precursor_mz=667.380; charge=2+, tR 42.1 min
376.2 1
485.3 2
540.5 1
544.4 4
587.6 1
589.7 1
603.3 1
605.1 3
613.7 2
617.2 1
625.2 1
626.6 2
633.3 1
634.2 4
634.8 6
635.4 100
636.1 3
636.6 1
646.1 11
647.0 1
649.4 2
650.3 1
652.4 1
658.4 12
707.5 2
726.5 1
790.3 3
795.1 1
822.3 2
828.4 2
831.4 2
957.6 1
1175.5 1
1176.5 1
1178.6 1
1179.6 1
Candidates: {"(tmt)-M(ox)EGNLPAK(tmt)": "90%"}
Calculated monoisotopic mass: 1332.7477 Da
Share of listed intensity explained: 10%
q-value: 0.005
Neutral mass: 1332.745 Da
Labelled peaks:
544.4  y3
790.3  b5
658.4  p-H2O++

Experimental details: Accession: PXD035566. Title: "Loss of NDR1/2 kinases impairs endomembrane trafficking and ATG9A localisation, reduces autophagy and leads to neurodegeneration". The sample is from Mus musculus. Experimental condition: strain: C57BL/6J background; material: hippocampus; time: postnatal day 20; extract: total proteome (phospho-enrichment flow-through), high-pH reversed-phase fraction; tmt mix: 5 control and 5 Ndr1/2 double knockout hippocampi; fraction: high-pH fraction 4. The peptides come from proteins digested with trypsin. Instrument: Orbitrap Eclipse; fragmentation: CID. Low-resolution MS/MS; allow 0.5 m/z on fragment masses.